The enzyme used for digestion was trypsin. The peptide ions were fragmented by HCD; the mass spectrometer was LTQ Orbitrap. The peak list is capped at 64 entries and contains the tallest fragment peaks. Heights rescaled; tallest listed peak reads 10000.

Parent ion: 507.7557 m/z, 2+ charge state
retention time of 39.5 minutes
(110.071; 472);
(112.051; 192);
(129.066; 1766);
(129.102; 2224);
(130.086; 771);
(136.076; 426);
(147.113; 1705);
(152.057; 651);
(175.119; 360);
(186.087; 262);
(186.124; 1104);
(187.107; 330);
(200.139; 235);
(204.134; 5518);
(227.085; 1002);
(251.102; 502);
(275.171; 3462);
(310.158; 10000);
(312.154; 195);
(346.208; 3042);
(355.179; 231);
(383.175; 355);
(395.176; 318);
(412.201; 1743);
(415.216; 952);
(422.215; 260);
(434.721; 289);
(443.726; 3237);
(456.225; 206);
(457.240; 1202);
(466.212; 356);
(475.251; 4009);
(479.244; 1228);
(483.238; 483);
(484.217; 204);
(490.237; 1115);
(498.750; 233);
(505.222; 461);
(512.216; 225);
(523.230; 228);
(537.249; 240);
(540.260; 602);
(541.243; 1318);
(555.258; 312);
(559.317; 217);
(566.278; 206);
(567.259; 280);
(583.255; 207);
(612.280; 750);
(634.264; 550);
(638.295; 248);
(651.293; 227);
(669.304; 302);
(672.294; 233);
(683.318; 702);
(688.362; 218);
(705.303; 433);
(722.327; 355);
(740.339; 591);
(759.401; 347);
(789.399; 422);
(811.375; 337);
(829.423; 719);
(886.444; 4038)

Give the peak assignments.
y1 +K at 147.113 | y2 +G at 204.134 | y3 +A at 275.171 | y4 +A at 346.208 | y5 +E at 475.251 | y6 +K[+226.0776] at 829.423 | y6²⁺ at 415.216 | y7 +G at 886.444 | y7²⁺ at 443.726 | y8²⁺ +A at 479.244 | b2 +GA at 129.066 | b3 +G at 186.087 | b4 +K[+226.0776] at 540.260 | b5 +E at 669.304 | b6 +A at 740.339 | b7 +A at 811.375 | y1-H2O at 129.102 | y1-NH3 at 130.086 | y2-H2O at 186.124 | y2-NH3 at 187.107 | y5-H2O at 457.240 | y7-H2O²⁺ at 434.721 | b4-NH3 at 523.230 | b5-H2O at 651.293 | b6-H2O at 722.327 | prec-H2O²⁺ at 498.750 | int(GK[+226.0776]) at 412.201 | int(AGK[+226.0776]) at 483.238 | int(K[+226.0776]EA-H2O) at 537.249 | int(GK[+226.0776]E) at 541.243 | int(K[+226.0776]EA) at 555.258 | int(AGK[+226.0776]E) at 612.280

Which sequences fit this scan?
* GAGK[+226.0776]EAAGK (high)

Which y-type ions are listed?
y1, y2, y3, y4, y5, y6, y7 and y8.